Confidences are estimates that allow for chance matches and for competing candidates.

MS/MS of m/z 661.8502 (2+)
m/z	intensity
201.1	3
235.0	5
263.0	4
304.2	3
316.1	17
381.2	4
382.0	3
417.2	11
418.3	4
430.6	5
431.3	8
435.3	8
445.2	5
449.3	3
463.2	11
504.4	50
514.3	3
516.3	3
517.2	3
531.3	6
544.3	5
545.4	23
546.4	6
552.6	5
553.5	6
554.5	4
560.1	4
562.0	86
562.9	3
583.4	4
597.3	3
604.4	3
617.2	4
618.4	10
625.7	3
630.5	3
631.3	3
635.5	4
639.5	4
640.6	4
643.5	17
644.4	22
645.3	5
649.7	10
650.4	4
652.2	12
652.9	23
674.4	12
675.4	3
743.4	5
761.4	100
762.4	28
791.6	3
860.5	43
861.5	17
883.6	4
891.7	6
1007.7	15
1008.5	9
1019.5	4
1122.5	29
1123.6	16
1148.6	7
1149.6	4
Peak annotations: 304.2: y2, 417.2: y3, 545.4: y4, 674.4: y5, 761.4: y6, 381.2: y6++, 860.5: y7, 1007.7: y8, 504.4: y8++, 1122.5: y9, 562.0: y9++, 618.4: y10++, 201.1: b2, 316.1: b3, 463.2: b4, 1019.5: b9, 1148.6: b10, 743.4: y6-H2O, 445.2: b4-H2O, 544.3: b5-H2O, 435.3: a4, 652.9: prec-H2O++, 418.3: y3 M+1, 546.4: y4 M+1, 675.4: y5 M+1, 762.4: y6 M+1, 861.5: y7 M+1, 1008.5: y8 M+1, 1123.6: y9 M+1, 1149.6: b10 M+1
Proposed sequence: SIDFVSEKLER (very strong)
Modifications: none; Elemental formula: C58H95N15O20; Theoretical neutral mass: 1321.6878 Da; Explained intensity: 75%; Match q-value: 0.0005; Order not shown by the fragments: none

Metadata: The enzyme used for digestion was trypsin. Instrument used: LTQ Orbitrap Velos. Fragmentation used: CID. Fragment m/z values are accurate only to about 0.5.